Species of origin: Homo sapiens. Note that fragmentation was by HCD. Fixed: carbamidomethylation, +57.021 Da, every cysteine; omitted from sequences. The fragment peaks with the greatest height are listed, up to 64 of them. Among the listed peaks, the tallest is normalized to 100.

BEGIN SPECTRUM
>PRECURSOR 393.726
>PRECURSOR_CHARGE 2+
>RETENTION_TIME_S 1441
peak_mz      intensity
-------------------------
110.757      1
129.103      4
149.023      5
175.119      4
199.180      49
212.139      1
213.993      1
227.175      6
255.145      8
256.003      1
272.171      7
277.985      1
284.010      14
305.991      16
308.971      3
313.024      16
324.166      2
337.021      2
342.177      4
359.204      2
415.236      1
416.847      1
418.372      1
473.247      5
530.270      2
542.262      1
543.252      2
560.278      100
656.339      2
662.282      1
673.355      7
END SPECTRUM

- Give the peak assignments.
    175.119 y1
  272.171 y2
  359.204 y3
  473.247 y4
  560.278 y5
  673.355 y6
  227.175 b2
  255.145 y2-NH3
  342.177 y3-NH3
  542.262 y5-H2O
  543.252 y5-NH3
  656.339 y6-NH3
  199.180 a2

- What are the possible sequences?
  LISNSPR, almost certain

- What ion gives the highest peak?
  The peak at m/z 560.278 belongs to y5, i.e. the last 5 residues (SNSPR), charge 1+.

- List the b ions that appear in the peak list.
  b2.

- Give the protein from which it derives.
  DNA-directed RNA polymerase II subunit RPB3 (POLR2C, P19387), residues 120 to 126.

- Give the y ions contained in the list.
  y1, y2, y3, y4, y5 and y6.